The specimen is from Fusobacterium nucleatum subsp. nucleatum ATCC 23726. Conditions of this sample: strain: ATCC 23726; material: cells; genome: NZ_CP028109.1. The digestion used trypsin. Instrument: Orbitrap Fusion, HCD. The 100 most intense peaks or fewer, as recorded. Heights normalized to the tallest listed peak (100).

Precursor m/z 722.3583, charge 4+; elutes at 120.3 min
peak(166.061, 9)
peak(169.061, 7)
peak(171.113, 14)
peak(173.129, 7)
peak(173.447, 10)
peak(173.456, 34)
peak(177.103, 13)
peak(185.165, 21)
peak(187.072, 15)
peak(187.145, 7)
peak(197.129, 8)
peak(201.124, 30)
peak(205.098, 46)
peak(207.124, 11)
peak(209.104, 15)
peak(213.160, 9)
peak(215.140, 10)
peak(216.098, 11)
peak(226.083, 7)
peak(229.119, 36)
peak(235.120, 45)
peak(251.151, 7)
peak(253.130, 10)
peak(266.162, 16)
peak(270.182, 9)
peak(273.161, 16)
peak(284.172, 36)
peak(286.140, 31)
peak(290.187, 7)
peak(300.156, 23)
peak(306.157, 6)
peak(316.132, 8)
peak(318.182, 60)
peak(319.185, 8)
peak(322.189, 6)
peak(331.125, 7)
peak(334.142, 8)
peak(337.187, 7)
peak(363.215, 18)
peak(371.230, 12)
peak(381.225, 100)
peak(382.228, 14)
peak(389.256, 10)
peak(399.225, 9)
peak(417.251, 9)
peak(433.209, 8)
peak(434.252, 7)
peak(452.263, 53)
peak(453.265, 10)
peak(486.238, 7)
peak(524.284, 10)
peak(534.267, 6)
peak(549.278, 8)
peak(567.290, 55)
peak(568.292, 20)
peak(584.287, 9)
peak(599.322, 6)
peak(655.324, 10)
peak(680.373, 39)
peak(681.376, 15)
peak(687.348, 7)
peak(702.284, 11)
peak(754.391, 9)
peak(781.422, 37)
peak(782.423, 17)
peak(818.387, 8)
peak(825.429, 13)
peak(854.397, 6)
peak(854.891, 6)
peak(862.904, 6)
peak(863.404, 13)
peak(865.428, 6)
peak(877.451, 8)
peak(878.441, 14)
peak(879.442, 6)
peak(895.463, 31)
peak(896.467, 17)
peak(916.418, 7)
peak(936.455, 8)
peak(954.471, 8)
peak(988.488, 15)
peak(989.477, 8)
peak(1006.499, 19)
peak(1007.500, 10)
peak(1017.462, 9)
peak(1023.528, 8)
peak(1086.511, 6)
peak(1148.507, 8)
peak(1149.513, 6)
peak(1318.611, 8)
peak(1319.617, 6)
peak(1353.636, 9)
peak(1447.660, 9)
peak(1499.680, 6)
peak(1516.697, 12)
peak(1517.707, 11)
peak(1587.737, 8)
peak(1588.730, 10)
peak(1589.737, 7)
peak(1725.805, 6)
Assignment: FGIVEGLMTTIHAYTNDQNTLDAPHK
Match probability: 99%
Explained intensity: 77%
Bond coverage: 15 of 25
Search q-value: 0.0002
Protein match: Glyceraldehyde-3-phosphate dehydrogenase (gap, D5RAR0)
Taxon: Fusobacterium nucleatum
Precursor neutral mass: 2885.404 Da
Residues the ladder does not order: F1-G2, E5-I11, T15-D17, H25-K26
Interpreted peaks: internal EG-18 169.06, internal GI 171.11, a2 177.10, internal IV-28 185.17, internal EG 187.07, internal TI-28 187.15, internal TI-18 197.13, internal VE-28 201.12, b2 205.10, internal PH-28 207.12, internal HA 209.10, internal IV 213.16, internal TI 215.14, internal TN 216.10, internal VE 229.12, internal PH 235.12, internal IH 251.15, y2-18 266.16, internal GIV 270.18, y2 284.17, internal VEG 286.14, a3 290.19, internal EGL 300.16, internal APH 306.16, internal MTT-18 316.13, b3 318.18, b3+i 319.19, internal IHA 322.19, internal TND 331.13, internal MTT 334.14, y3-18 363.22, y3 381.23, y3+i 382.23, a4 389.26, internal GIVE 399.23, b4 417.25, y4-18 434.25, y4 452.26, y4+i 453.27, y5-18 549.28, y5 567.29, y5+i 568.29, y6 680.37, y6+i 681.38, y7 781.42, y7+i 782.42, y15-17^2 854.40, y15^2 862.90, y8-18 877.45, y8-17 878.44, y8-17+i 879.44, y8 895.46, y8+i 896.47, y9-17 1006.50, y9-17+i 1007.50, y9 1023.53, y12 1353.64, y13-17 1499.68, y13 1516.70, y13+i 1517.71, y14 1587.74, y14+i 1588.73, y14+2i 1589.74